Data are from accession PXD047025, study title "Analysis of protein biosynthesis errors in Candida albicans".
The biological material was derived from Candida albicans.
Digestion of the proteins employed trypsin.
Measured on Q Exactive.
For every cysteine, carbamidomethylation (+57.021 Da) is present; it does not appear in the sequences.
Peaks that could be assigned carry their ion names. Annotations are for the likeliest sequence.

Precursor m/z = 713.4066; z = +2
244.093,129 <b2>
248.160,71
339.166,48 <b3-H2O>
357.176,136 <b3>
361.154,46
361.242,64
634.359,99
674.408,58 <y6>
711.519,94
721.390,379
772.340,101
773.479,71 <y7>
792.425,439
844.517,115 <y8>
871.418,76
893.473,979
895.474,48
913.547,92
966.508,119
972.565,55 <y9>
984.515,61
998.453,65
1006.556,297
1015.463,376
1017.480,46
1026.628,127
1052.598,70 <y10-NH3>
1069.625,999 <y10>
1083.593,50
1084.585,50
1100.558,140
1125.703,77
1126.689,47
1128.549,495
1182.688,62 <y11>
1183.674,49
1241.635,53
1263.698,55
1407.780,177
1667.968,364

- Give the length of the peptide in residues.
  Number of residues: 13.

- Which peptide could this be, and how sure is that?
  QDLPQAVDLVSLK (probable, 90%)